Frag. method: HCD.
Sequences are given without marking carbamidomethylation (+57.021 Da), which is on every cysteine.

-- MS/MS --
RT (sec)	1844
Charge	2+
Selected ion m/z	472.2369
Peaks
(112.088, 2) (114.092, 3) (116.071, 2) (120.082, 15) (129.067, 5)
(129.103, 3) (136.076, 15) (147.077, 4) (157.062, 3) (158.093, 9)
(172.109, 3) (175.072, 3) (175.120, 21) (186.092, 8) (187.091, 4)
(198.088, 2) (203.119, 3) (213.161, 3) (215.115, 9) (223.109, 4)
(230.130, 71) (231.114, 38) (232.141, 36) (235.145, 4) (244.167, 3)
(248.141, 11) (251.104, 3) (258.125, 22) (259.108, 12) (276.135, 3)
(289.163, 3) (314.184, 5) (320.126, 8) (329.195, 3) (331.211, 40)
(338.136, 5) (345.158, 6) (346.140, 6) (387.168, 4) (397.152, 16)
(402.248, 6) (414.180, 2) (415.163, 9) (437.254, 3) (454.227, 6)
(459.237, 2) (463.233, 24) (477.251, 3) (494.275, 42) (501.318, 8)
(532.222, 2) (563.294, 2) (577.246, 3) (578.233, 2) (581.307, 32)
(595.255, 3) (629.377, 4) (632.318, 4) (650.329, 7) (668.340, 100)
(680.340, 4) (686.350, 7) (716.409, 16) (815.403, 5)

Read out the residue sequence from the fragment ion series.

For precursor m/z 472.2369 and charge 2+: neutral mass 942.459 Da.

Reading the y ions from the C-terminus, with water plus a proton (19.018) as the start:
y1 175.120: +156.102 = R
y2 232.141: +57.021 = G
y3 331.211: +99.070 = V
y4 494.275: +163.064 = Y
y5 581.307: +87.032 = S
y6 668.340: +87.033 = S
y7 815.403: +147.063 = F
Remaining mass between the last y ion and MH+: 128.06 = Q

QFSSYVGR is the matched peptide, and its calculated mass is 942.456 Da.

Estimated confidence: 99%
What each peak is:
175.12: y1
232.14: y2
331.21: y3
494.28: y4
581.31: y5
668.34: y6
815.40: y7
276.14: b2
158.09: y1-NH3
215.12: y2-NH3
314.18: y3-NH3
477.25: y4-NH3
563.29: y5-H2O
650.33: y6-H2O
258.13: b2-H2O
259.11: b2-NH3
345.16: b3-H2O
346.14: b3-NH3
595.26: b5-H2O
248.14: a2
463.23: parent-H2O 2+
147.08: internal SS-CO
157.06: internal SS-H2O
175.07: internal SS
223.11: internal SY-CO
251.10: internal SY
320.13: internal SSY-H2O
338.14: internal SSY
112.09: imm. R-NH3
120.08: imm. F
136.08: imm. Y